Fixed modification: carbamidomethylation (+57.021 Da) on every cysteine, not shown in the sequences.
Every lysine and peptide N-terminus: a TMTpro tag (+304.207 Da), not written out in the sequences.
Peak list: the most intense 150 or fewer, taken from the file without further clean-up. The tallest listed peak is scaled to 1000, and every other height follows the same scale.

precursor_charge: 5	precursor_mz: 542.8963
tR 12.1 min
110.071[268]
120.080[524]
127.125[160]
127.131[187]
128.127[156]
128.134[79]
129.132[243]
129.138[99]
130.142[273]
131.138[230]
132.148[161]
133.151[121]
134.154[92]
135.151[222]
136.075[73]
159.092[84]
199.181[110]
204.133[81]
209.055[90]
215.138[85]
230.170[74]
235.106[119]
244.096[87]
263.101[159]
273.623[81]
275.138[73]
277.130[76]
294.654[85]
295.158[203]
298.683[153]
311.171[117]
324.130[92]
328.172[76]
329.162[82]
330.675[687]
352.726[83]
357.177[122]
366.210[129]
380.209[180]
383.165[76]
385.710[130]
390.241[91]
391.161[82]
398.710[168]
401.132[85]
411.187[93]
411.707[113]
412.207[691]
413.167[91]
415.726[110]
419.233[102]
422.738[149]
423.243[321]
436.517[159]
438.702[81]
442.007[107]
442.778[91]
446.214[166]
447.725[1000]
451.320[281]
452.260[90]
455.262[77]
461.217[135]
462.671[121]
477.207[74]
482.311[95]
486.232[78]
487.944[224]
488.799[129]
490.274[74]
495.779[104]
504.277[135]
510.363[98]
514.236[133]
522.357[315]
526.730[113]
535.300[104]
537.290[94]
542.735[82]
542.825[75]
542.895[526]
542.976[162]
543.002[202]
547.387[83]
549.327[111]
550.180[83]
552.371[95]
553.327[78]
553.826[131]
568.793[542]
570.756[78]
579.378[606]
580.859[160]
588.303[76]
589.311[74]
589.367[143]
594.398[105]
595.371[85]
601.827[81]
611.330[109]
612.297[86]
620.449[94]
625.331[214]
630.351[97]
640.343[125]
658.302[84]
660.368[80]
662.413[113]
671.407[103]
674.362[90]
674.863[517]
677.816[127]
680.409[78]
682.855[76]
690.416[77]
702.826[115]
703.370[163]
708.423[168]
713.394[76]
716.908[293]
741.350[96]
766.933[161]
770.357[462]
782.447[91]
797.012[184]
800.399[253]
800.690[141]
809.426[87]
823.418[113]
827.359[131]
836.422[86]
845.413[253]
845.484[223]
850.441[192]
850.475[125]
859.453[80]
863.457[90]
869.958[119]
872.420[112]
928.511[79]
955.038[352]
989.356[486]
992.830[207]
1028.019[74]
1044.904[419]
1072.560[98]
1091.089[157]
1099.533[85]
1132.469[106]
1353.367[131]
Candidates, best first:
1. M[Oxidation]HAYALELLFDQLHEGAK (confidence 0.98)
Monoisotopic mass: 2709.4446 Da
Backbone bonds with an ion: 13 of 17
From protein: Protein-L-isoaspartate(D-aspartate) O-methyltransferase (PCMT1, P22061)
Location: 64-81
Organism: Homo sapiens
Peptide ends: one end was not made by the enzyme
Order not fixed by the main ion series: M1-H2, F10-L13
Peak annotations: [(451.320, "y1 +K"), (522.357, "y2 +A"), (579.378, "y3 +G"), (708.423, "y4 +E"), (845.484, "y5 +H"), (423.243, "y5^2"), (674.863, "y9^2"), (487.944, "y10^3 +L"), (295.158, "b2^2 +M[Oxidation]H"), (330.675, "b3^2 +A"), (823.418, "b4 +Y"), (412.207, "b4^2"), (447.725, "b5^2 +A"), (504.277, "b6^2 +L"), (568.793, "b7^2 +E"), (625.331, "b8^2 +L"), (690.416, "y4-18"), (535.300, "y7-17^2"), (542.895, "precursor^5"), (324.130, "int(HEG)"), (357.177, "int(DQL)"), (391.161, "int(FDQ)"), (110.071, "H immonium"), (120.080, "F immonium"), (136.075, "Y immonium"), (127.125, "tag reporter"), (127.131, "tag reporter"), (128.127, "tag reporter"), (128.134, "tag reporter"), (129.132, "tag reporter"), (129.138, "tag reporter"), (130.142, "tag reporter"), (131.138, "tag reporter"), (132.148, "tag reporter"), (133.151, "tag reporter"), (134.154, "tag reporter"), (135.151, "tag reporter")]

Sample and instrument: The sample derives from Homo sapiens. The sample: run type: fraction series; material: spinal cord tissue; extract: high-pH reversed-phase peptide fraction; fraction: 06. The peptides result from digestion with trypsin. Fragmentation by HCD; spectra measured on Orbitrap Astral.